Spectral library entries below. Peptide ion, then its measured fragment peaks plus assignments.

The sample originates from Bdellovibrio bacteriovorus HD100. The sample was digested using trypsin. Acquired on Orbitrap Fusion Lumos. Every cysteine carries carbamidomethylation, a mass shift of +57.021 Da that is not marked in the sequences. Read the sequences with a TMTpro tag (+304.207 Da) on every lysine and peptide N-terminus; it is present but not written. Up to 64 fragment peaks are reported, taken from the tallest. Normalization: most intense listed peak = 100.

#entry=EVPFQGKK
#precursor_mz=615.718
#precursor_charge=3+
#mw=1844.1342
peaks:
peak(842.499, 100) peak(845.507, 47) peak(845.008, 39) peak(1522.861, 37) peak(434.257, 34)[b1] peak(451.320, 31)[y1] peak(841.997, 30) peak(656.915, 29)[y6++] peak(226.817, 26) peak(533.325, 25)[b2]
peak(1521.849, 19) peak(1532.883, 16) peak(1534.898, 16) peak(230.170, 15) peak(1535.879, 15) peak(305.214, 14)[tag ion] peak(233.179, 13) peak(640.862, 11) peak(1152.691, 9) peak(232.177, 9)
peak(697.909, 9)[b7++] peak(1312.816, 9)[y6] peak(1151.686, 8) peak(1451.819, 8) peak(856.508, 8) peak(727.464, 8) peak(1233.677, 7) peak(1157.704, 7) peak(697.409, 7) peak(770.456, 6)
peak(388.289, 6) peak(564.403, 6) peak(505.333, 6)[a2] peak(226.832, 6) peak(1156.701, 6) peak(1450.810, 6) peak(1020.575, 5) peak(940.648, 5)[y3] peak(565.884, 5) peak(559.333, 5)
peak(1234.662, 5) peak(558.830, 5) peak(745.381, 5) peak(706.446, 5)[y7++] peak(1119.577, 5) peak(392.248, 4) peak(580.361, 4) peak(956.521, 4) peak(1120.594, 4) peak(494.814, 3)
peak(568.339, 3) peak(1251.742, 3) peak(905.506, 3)[b5] peak(762.499, 3) peak(565.384, 3) peak(1379.787, 3) peak(1235.682, 3) peak(1156.009, 3) peak(1237.696, 3) peak(1280.717, 3)
peak(378.227, 3) peak(1239.687, 3) peak(1385.794, 3) peak(470.823, 3)[y3++]
P(correct): 0.95

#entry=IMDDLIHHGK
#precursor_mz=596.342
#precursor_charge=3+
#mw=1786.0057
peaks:
peak(1032.508, 100) peak(1031.508, 62) peak(361.197, 43) peak(832.453, 26) peak(508.341, 26)[y2] peak(1036.519, 24) peak(418.298, 22)[b1] peak(549.338, 22)[b2] peak(779.392, 19)[b4] peak(110.071, 18)[imm. H]
peak(323.203, 16)[y3++] peak(892.475, 16)[b5] peak(645.400, 15)[y3] peak(1005.561, 12)[b6] peak(775.354, 10) peak(644.314, 10) peak(627.286, 10) peak(1014.483, 8) peak(390.303, 7)[a1] peak(344.171, 7)
peak(226.829, 7) peak(305.214, 6)[tag ion] peak(391.733, 6)[y4++] peak(451.320, 6)[y1] peak(1060.503, 5) peak(703.410, 5) peak(813.941, 5) peak(804.459, 5) peak(782.459, 4)[y4] peak(960.470, 4)
peak(226.813, 4) peak(233.179, 4) peak(758.326, 4) peak(322.669, 3) peak(584.281, 3) peak(664.364, 3)[b3] peak(816.955, 3) peak(470.202, 3) peak(816.449, 3) peak(888.438, 3)
peak(358.188, 2) peak(232.177, 2) peak(587.822, 2) peak(1467.727, 2) peak(275.125, 2) peak(485.262, 2) peak(415.164, 2) peak(230.170, 2) peak(977.565, 2)[a6] peak(284.124, 2)
peak(456.751, 2) peak(484.262, 2) peak(1143.625, 2)[b7 13C] peak(983.483, 2) peak(963.487, 1) peak(1142.620, 1)[b7] peak(715.319, 1) peak(247.131, 1) peak(1465.741, 1) peak(299.150, 1)
peak(456.247, 1) peak(609.278, 1) peak(990.530, 1) peak(229.108, 1)
P(correct): 0.99